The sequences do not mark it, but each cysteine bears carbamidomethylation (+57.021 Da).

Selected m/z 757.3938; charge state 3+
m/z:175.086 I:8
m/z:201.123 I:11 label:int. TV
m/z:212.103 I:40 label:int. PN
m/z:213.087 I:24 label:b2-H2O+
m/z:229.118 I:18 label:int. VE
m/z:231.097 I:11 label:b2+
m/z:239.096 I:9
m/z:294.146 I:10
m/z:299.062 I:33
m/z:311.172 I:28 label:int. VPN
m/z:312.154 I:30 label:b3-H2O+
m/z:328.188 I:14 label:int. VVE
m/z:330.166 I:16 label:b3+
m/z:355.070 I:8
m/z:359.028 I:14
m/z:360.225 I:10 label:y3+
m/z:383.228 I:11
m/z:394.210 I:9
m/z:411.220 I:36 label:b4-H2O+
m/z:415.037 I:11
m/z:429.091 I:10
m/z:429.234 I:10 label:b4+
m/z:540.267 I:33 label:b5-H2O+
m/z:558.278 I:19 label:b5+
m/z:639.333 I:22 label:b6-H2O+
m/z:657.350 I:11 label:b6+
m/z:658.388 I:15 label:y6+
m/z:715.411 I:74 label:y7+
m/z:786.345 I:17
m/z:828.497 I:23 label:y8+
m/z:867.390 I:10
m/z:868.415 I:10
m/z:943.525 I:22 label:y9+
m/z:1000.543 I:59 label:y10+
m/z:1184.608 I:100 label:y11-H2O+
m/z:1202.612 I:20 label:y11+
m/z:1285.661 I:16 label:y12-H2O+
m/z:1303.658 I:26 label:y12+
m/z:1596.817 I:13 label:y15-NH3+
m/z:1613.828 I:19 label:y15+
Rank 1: ETVVEVPNVTW(+15.99)GDIGGLQNVK
Certainty: 90%
PTMs: oxidation on W11
Chemical formula: C100H160N26O34
Calculated monoisotopic mass: 2269.1590 Da
Mass error: +0.2 ppm
Intensity explained: 82%
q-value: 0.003

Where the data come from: The study covers Spodoptera frugiperda and Trichoplusia ni. Sample details: strain: High Five; material: cells; extract: tryptic peptides, high pH reversed-phase prefractionated; method: MaxQuant Andromeda peak list, HCD FTMS. The proteins underwent trypsin digestion. Peaks come from MaxQuant's processed lists, in which most multiply charged fragments are given as 1+.